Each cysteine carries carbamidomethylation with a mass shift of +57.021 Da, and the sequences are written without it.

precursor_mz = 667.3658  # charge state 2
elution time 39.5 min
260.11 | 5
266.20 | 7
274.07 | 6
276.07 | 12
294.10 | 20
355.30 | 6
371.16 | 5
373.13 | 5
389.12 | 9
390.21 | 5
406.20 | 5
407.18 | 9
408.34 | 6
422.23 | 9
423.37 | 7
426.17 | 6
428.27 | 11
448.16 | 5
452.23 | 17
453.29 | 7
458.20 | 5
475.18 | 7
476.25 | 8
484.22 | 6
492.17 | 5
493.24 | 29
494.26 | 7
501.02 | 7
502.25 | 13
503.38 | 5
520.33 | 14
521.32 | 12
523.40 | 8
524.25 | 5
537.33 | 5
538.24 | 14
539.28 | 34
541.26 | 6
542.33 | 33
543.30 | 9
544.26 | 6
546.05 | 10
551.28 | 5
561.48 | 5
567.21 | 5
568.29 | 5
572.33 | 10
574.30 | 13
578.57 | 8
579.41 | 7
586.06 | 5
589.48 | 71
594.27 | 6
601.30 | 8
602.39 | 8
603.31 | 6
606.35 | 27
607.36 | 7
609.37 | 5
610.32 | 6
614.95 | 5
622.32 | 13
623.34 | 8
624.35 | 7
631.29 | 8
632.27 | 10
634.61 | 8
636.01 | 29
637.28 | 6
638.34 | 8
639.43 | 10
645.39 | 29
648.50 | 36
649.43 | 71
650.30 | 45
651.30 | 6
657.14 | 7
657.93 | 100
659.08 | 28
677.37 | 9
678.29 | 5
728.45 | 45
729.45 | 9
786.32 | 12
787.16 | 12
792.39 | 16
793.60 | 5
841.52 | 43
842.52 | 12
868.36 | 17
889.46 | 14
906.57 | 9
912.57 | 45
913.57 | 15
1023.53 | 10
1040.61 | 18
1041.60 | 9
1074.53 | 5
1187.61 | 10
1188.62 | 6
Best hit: GVHQAIADNPALK, very strong
PTMs: none | Molecular formula: C58H96N18O18 | Calculated mass: 1332.7150 Da | Explained intensity: 47% | Bonds covered: 10 of 12 | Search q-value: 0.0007
Fragment ions:
- 260.11: y2
- 266.20: a3
- 276.07: b3-H2O
- 294.10: b3
- 422.23: b4
- 428.27: y4
- 475.18: b5-H2O
- 476.25: b5-NH3
- 493.24: b5
- 494.26: b5 13C
- 542.33: y5
- 543.30: y5 13C
- 589.48: y11(2+)
- 606.35: b6
- 607.36: b6 13C
- 657.93: p-H2O(2+)
- 677.37: b7
- 678.29: b7 13C
- 728.45: y7
- 729.45: y7 13C
- 792.39: b8
- 841.52: y8
- 842.52: y8 13C
- 889.46: b9-NH3
- 906.57: b9
- 912.57: y9
- 913.57: y9 13C
- 1023.53: y10-NH3
- 1040.61: y10
- 1041.60: y10 13C
- 1074.53: b11
- 1187.61: b12
- 1188.62: b12 13C

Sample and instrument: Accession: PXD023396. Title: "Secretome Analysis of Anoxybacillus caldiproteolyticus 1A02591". This one is from Thermaerobacillus caldiproteolyticus. Sample conditions: strain: 1A02591; material: culture supernatant (secretome); medium: casein medium (0.3% casein, 0.2% yeast extract, artificial seawater, pH 7.5); time: 12 h growth at 55°C; extract: TCA/acetone precipitated proteins, trypsin digest; genome: JAEILW000000000. Protease: trypsin. Peptides were fragmented with CID and the spectra were recorded on LTQ Orbitrap Elite. Low-resolution MS/MS; allow 0.5 m/z on fragment masses.